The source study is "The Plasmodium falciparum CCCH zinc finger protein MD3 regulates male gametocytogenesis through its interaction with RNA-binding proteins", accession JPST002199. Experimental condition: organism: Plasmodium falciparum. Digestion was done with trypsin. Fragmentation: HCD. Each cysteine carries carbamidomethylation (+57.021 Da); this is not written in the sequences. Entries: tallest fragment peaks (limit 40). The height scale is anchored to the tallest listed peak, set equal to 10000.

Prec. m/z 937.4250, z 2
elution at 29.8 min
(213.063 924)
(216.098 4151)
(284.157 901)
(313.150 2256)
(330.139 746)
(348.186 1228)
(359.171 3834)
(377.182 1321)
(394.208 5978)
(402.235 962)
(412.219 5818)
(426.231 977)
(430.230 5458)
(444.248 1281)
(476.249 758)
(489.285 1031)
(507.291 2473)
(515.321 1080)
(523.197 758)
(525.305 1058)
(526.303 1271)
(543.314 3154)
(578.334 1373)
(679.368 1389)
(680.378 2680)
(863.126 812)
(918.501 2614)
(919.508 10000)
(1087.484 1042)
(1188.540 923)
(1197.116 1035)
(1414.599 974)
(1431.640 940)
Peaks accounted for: 216.098 (b(2)); 330.139 (b(3)); 348.186 (y(3)); 444.248 (y(4)-17); 1087.484 (y(9)); 1188.540 (y(10)); 1414.599 (y(12)-17); 1431.640 (y(12))
What it could be:
1) NTNINETYMNSMINSK (0.90)
Molecular formula: C76H124N22O29S2; Calculated monoisotopic mass: 1872.8346 Da; Backbone bonds with an ion: 6 of 15; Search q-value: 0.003; Observed mass: 1872.835 Da